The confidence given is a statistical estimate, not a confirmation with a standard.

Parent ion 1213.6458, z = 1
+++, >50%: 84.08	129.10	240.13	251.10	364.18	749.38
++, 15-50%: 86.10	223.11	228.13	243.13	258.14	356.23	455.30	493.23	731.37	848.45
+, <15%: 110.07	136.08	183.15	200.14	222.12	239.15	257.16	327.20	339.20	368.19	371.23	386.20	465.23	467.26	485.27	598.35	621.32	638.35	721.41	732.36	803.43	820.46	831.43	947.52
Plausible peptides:
1. SYLEKQVVTF | 0.99
Modifications: none
Monoisotopic mass: 1212.6390 Da
Mass error: -0.4 ppm
Share of listed intensity explained: 81%
Bond coverage: 7 of 9
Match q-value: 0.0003
Protein match: Tetratricopeptide repeat protein 27 (TTC27, Q6P3X3)
Location: 68-77
Precursor neutral mass: 1212.639 Da
Order not shown by the fragments: S1-Y2, T9-F10
Ion assignments:
mz,ion
84.08,immonium K-NH3
86.10,immonium L/I
136.08,immonium Y
200.14,int. QV-CO
223.11,a2
228.13,int. QV
240.13,int. EK-H2O
243.13,int. LE
251.10,b2
257.16,int. KQ
258.14,int. EK
327.20,int. QVV
356.23,int. KQV
364.18,b3
368.19,int. EKQ-H2O
371.23,int. LEK
386.20,int. EKQ
455.30,int. KQVV
465.23,a4
485.27,int. EKQV
493.23,b4
621.32,b5
721.41,y6
731.37,b6-H2O
749.38,b6
820.46,a7
831.43,b7-NH3
848.45,b7
947.52,b8

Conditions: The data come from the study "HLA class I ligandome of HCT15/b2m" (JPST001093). Sampled organism(s): Homo sapiens. The peptides under study were measured in the absence of a protease digestion step. The spectra were recorded on Q Exactive.